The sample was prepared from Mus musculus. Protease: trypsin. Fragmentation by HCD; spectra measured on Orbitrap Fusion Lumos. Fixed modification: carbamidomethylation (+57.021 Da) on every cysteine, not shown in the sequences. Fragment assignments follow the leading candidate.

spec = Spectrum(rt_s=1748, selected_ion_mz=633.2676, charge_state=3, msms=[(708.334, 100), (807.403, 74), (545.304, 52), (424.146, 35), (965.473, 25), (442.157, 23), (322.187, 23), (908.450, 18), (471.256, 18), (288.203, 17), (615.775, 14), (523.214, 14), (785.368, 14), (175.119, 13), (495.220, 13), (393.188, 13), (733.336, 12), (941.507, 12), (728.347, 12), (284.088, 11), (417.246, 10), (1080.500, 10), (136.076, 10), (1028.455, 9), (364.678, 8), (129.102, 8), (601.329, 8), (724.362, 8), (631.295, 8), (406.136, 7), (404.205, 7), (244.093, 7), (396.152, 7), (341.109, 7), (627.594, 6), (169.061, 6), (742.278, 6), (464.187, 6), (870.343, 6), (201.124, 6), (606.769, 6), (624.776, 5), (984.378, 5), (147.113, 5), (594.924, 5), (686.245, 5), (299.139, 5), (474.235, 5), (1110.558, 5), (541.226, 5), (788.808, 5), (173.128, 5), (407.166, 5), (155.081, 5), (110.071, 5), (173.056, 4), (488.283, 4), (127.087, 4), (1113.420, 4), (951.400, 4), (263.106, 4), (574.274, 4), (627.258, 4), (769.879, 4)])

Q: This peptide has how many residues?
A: 18 residues in total.

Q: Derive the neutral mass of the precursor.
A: From (m/z − 1.00728) × 3 we get 1896.781 Da.

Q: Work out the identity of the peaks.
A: 322.187 (y_2), 785.368 (y_7), 175.119 (y_1), 393.188 (y_7^2), 728.347 (y_6), 136.076 (immonium Y), 1028.455 (y_10), 364.678 (y_6^2), 631.295 (y_5), 244.093 (GGE internal), 627.594 (p-17^3), 742.278 (b_7), 464.187 (b_5), 870.343 (b_8), 984.378 (b_10), 594.924 (y_17^3), 788.808 (b_16^2), 407.166 (b_4), 110.071 (immonium H), 173.056 (b_2), 1113.420 (b_11), 574.274 (y_4), 627.258 (p-18^3)

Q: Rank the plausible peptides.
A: DGPHGDYQGGEGPGHDFR (confidence 99%)